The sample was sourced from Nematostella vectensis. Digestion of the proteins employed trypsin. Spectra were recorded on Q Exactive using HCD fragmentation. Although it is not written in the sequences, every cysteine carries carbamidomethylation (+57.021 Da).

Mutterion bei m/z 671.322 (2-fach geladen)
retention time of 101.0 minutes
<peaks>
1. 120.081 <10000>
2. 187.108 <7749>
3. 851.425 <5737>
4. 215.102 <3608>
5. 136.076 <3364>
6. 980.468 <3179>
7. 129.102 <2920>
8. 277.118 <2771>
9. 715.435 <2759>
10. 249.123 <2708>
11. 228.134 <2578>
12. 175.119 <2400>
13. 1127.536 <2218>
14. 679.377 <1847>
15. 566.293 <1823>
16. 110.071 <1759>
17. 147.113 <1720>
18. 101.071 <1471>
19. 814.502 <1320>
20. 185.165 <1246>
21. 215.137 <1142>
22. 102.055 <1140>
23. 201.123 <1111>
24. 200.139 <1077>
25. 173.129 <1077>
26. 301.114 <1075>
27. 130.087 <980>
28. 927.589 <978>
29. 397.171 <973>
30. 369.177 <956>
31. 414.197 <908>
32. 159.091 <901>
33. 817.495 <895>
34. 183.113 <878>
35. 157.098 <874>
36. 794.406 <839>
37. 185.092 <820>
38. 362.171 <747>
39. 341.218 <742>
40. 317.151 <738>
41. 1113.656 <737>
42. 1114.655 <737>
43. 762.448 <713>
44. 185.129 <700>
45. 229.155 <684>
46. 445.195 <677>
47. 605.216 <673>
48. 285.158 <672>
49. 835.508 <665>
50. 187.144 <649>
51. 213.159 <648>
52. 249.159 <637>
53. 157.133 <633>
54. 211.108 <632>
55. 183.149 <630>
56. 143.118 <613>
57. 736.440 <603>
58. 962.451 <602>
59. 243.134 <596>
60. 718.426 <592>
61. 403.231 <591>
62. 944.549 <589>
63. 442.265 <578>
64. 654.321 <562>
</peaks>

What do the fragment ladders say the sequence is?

The precursor's neutral mass is 1340.629 Da, given m/z 671.322 and charge 2+.

y ladder, starting at 19.018 for water plus a proton, read from the C-terminus:
y1 175.119: +156.101 = R
y3 403.231: +228.112 = tentatively D + L/I, or E + V, or M + P, order unknown
y4 566.293: +163.062 = Y
y5 679.377: +113.084 = L/I
y6 794.406: +115.029 = D
y7 851.425: +57.019 = G
y8 980.468: +129.043 = E
y9 1127.536: +147.068 = F
Mass difference, last y ion to MH+: 214.10 = tentatively D + V, order unknown

b series, N-terminal end first, starting from the mass of a proton (1.007):
b2 215.102: +214.095 = tentatively D + V, order unknown
b3 362.171: +147.069 = F

Reading, N- to C-terminus: (214.095 Da)FEGDLY(228.112 Da)R (unresolved stretches are given as masses). Leu and Ile weigh the same, so both are written L.

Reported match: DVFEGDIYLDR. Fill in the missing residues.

214.095: DV, 214.095 by calculation
228.112: LD, 228.111 by calculation
Calculated mass 1340.625 Da; observed 1340.629 Da.

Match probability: 99%
Labelled peaks: 120.081: Imm-F; 187.108: a2+; 851.425: y7+; 215.102: b2+; 136.076: Imm-Y; 980.468: y8+; 277.118: FE internal; 249.123: FE-CO internal; 175.119: y1+; 1127.536: y9+; 679.377: y5+; 566.293: y4+; 102.055: Imm-E; 794.406: y6+; 362.171: b3+; 962.451: y8-H2O+; 403.231: y3+